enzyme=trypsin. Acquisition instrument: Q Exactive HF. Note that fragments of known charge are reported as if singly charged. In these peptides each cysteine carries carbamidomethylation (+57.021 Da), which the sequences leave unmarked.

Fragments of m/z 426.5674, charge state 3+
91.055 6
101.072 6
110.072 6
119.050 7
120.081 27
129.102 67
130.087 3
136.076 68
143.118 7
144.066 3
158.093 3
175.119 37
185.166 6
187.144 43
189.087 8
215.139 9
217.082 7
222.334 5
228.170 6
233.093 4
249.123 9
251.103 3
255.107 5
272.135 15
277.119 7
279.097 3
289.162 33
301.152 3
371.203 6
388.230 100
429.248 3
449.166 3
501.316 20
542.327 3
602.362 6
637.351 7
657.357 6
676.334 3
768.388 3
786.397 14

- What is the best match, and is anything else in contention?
  VKFEGDTLVNR
Match confidence: 98%

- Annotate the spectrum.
  175.12 [y1 +R], 289.16 [y2 +N], 388.23 [y3 +V], 501.32 [y4 +L], 602.36 [y5 +T], 228.17 [b2 +VK], 676.33 [b6], 158.09 [y1-NH3], 272.14 [y2-NH3], 371.20 [y3-NH3], 187.14 [internal TL-CO], 189.09 [internal DT-CO], 215.14 [internal TL], 217.08 [internal DT], 249.12 [internal FE-CO], 277.12 [internal FE], 449.17 [internal FEGD], 120.08 [imm. F]

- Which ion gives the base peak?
  The signal at m/z 388.230 is annotated y3: the last 3 residues (VNR), charge 1+.

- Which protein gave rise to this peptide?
  Green fluorescent protein (GFP, P42212, Aequorea victoria), residues 112 to 122.

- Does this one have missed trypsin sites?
  1 missed: after K2.